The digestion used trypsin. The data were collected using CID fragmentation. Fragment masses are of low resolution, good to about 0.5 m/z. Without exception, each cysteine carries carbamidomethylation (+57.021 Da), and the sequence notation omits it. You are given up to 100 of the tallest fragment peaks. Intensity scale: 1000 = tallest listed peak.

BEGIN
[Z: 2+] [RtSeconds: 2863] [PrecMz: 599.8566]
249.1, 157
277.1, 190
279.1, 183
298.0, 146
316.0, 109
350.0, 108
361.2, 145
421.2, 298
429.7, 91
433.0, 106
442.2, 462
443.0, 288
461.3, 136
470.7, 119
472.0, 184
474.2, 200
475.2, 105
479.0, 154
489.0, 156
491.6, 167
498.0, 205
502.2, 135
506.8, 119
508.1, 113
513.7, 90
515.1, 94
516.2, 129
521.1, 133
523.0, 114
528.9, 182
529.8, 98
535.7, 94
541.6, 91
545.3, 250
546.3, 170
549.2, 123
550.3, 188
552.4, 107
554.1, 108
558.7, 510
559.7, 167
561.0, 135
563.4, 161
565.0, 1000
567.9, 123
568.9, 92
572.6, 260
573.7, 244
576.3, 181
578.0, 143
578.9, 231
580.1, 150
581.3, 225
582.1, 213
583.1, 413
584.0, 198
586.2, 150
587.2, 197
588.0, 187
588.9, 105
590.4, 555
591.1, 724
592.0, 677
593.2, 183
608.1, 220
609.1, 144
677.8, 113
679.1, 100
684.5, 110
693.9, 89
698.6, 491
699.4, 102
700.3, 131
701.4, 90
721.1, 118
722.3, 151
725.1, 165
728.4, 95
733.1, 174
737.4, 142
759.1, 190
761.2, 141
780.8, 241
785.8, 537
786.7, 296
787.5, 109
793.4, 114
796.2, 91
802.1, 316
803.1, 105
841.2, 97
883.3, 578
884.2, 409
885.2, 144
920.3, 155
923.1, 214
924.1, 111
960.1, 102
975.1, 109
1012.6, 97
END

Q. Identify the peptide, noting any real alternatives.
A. VSEPQLAIITK - almost certain

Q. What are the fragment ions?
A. 298.0 (b(3)-H2O) | 316.0 (b(3)) | 361.2 (y(3)) | 442.2 (y(8) 2+) | 474.2 (y(4)) | 545.3 (y(5)) | 591.1 (prec-H2O 2+) | 883.3 (y(8)) | 884.2 (y(8) isotope) | 1012.6 (y(9))

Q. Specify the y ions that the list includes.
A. y3, y4, y5, y8 and y9.

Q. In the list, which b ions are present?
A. b3.